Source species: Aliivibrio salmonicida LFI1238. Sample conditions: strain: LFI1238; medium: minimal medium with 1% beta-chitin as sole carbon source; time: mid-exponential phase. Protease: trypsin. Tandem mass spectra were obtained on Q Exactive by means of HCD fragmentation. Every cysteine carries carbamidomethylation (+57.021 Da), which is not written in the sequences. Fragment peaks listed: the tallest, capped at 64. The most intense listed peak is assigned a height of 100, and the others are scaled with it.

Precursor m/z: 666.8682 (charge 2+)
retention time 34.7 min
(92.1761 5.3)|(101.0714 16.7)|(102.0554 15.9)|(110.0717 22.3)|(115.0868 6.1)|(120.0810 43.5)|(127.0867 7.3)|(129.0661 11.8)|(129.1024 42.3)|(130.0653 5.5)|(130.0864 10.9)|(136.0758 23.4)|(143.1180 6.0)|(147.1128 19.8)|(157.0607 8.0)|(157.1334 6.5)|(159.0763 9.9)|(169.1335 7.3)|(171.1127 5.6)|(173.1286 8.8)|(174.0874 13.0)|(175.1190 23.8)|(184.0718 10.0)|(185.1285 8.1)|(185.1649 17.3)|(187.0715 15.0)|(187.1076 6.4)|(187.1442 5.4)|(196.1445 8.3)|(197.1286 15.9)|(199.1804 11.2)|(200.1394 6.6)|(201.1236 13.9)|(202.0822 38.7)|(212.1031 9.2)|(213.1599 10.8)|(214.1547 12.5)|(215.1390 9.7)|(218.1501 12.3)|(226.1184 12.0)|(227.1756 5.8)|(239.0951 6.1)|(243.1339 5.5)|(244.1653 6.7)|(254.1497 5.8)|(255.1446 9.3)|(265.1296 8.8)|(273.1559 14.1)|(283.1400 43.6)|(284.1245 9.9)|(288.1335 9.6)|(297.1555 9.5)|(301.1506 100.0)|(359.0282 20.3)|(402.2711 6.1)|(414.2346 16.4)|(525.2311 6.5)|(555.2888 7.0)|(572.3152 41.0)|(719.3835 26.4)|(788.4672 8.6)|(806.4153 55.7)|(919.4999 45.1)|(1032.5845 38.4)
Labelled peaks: [(175.1190, "y(1)"), (572.3152, "y(5)"), (719.3835, "y(6)"), (806.4153, "y(7)"), (919.4999, "y(8)"), (1032.5845, "y(9)"), (202.0822, "b(2)"), (301.1506, "b(3)"), (414.2346, "b(4)"), (555.2888, "y(5)-17"), (184.0718, "b(2)-18"), (283.1400, "b(3)-18"), (284.1245, "b(3)-17"), (174.0874, "a(2)"), (273.1559, "a(3)"), (173.1286, "LS-28 internal"), (185.1649, "VI-28 internal"), (187.1076, "SV internal"), (199.1804, "IL-28 internal"), (201.1236, "LS internal"), (213.1599, "VI internal"), (226.1184, "PQ internal"), (227.1756, "IL internal"), (297.1555, "PQA internal"), (101.0714, "Imm-Q"), (120.0810, "Imm-F")]
Possible peptides:
  NSVILSFPQATR	0.99
Molecular formula: C59H97N17O18
Monoisotopic mass: 1331.7197 Da
Precursor error: +1.6 ppm
Explained intensity: 61%
Bonds covered: 7 of 11
Protein match: Exported protein (VSAL_I0273, B6EPH8)
Precursor neutral mass: 1331.722 Da